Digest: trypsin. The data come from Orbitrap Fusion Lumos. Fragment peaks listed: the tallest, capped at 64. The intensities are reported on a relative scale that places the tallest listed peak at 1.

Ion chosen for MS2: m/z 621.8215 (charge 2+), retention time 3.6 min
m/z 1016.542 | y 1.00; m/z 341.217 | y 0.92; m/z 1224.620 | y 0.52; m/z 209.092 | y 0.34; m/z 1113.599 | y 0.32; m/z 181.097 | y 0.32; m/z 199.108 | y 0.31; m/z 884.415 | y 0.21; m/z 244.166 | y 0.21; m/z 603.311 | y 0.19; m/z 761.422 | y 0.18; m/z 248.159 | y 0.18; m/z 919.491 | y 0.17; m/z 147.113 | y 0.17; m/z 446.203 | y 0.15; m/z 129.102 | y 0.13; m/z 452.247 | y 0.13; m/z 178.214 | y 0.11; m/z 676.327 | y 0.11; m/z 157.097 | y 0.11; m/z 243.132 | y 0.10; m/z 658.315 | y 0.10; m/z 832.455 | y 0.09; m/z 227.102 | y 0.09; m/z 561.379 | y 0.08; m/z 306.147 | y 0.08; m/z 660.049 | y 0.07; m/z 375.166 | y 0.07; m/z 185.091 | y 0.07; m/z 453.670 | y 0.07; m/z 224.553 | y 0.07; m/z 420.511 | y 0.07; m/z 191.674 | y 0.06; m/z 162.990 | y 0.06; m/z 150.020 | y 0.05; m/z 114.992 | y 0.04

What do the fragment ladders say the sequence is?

The precursor at m/z 621.8215, charge 2+, has a neutral mass of 1241.628 Da.

With water plus a proton (19.018) as the starting point, the y ladder from the C-terminus reads:
y1 147.113: +128.095 = K
y2 244.166: +97.053 = P
y3 341.217: +97.051 = P
y(n) 761.422: +420.205 = a gap (residues unknown)
y(n) 832.455: +71.033 = A
y(n) 919.491: +87.036 = S
y(n) 1016.542: +97.051 = P
y(n) 1113.599: +97.057 = P
Subtracting the last y ion from MH+: 129.04 = E

What the steps support is EPPSA<gap 420.205>PPK; they leave the rest open.

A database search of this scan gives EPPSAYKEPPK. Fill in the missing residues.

- YKE: calculated 420.201, observed 420.205
Peptide mass: 1241.629 Da (calculated).

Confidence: 99%
Peak labels: 147.11 y1, 244.17 y2, 341.22 y3, 761.42 y6, 832.46 y7, 919.49 y8, 1016.54 y9, 1113.60 y10, 227.10 b2, 129.10 y1-H2O, 452.25 y4-H2O, 209.09 b2-H2O, 306.15 b3-H2O, 884.42 b8-H2O, 199.11 a2, 157.10 internal PS-CO, 185.09 internal PS, 676.33 internal PSAYKE